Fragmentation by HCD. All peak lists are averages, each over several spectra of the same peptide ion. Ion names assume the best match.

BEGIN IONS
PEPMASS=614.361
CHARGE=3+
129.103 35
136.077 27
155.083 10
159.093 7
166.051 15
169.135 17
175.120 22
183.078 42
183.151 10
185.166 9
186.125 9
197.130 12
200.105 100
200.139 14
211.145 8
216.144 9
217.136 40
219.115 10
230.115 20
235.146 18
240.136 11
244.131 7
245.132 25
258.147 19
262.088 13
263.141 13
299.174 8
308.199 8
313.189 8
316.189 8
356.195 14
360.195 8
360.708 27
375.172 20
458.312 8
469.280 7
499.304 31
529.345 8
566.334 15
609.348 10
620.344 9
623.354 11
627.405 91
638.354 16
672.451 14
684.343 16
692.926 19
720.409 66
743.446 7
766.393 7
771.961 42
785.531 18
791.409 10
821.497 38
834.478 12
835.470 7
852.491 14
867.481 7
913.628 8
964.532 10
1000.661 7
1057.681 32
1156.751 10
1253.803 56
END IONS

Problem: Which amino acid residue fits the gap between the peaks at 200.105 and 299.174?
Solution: Spacing 99.069 -> valine (V), residue mass 99.068.

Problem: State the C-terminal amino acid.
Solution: R = arginine.

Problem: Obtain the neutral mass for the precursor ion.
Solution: 1840.061 Da, i.e. (m/z − 1.00728) × 3.

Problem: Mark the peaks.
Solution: internal PV-CO 169.135 | y(1)+ 175.120 | b(2)-NH3+ 183.078 | internal PV 197.130 | b(2)+ 200.105 | internal VGT-H2O 240.136 | internal VGS 244.131 | internal VGT 258.147 | b(3)+ 299.174 | b(4)+ 356.195 | y(4)+ 458.312 | internal PVGSK 469.280 | y(10)++ 529.345 | y(12)++ 627.405 | y(6)+ 672.451 | y(13)++ 692.926 | y(14)++ 743.446 | b(8)-H2O+ 766.393 | y(15)++ 771.961 | y(7)+ 785.531 | y(16)++ 821.497 | y(8)+ 913.628 | y(9)+ 1000.661 | y(10)+ 1057.681 | y(11)+ 1156.751 | y(12)+ 1253.803

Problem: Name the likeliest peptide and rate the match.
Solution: AQVGTMPVGSKLTLGLLR (0.99)

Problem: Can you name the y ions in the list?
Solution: y1, y4, y6, y7, y8, y9, y10, y11, y12, y13, y14, y15 and y16.

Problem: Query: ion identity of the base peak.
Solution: The identity of the m/z 200.105 peak is b(2)+: the first 2 residues (AQ), charge 1+.